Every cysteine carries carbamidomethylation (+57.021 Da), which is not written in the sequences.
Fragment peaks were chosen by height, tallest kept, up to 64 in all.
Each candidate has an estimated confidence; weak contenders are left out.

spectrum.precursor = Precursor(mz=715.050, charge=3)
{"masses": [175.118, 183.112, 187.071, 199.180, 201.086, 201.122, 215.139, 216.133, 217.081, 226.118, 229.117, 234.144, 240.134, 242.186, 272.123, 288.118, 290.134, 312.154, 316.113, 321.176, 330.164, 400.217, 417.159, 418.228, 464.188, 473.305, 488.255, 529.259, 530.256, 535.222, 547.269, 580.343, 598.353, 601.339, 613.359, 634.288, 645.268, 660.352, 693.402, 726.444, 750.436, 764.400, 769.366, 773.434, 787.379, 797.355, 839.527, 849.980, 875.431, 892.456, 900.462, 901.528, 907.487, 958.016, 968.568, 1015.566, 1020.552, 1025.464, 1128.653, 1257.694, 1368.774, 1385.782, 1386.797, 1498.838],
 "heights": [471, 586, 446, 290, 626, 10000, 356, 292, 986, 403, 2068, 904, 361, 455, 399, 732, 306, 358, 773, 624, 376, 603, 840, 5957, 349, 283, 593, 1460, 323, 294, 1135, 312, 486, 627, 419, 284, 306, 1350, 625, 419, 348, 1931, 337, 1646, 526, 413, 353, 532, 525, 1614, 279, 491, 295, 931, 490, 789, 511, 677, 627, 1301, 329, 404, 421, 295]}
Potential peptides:
1. DLTDAEIKELNKLIEPSSK [high]
Protein's organism: Flavobacterium johnsoniae | Observed mass: 2142.128 Da | Residues whose order the peaks leave open: D1-L2, A5-E6, S18-K19
Peak identities: a(2) (201.12), y(4) (418.23), b(2) (229.12), y(7) (773.43), y(5)-H2O (529.26), y(6) (660.35), y(11) (1257.69), y(5) (547.27), internal TD (217.08), y(17)²⁺ (958.02), y(2) (234.14), internal TDAE (417.16), y(9) (1015.57), internal DAE (316.11), internal TDA (288.12), y(10) (1128.65), internal AE (201.09), y(12)²⁺ (693.40), y(3) (321.18), y(4)-H2O (400.22), y(15)²⁺ (849.98), y(8) (901.53), internal IK (242.19), internal DA (187.07), y(12) 13C (1386.80), y(12) (1385.78), internal PSS (272.12), b(3) (330.16), b(3)-H2O (312.15), internal LT (215.14), y(12)-NH3 (1368.77), b(6) (645.27), y(16)²⁺ (907.49), y(2)-H2O (216.13)

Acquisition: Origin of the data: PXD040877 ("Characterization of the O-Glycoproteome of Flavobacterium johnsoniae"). Sampled organism(s): Flavobacterium johnsoniae UW101. Conditions of this sample: strain: UW101; material: soluble fraction; extract: SDS-PAGE gel bands, trypsin digest. Peptides were generated by digestion with trypsin. Instrument of acquisition: Orbitrap Fusion Lumos.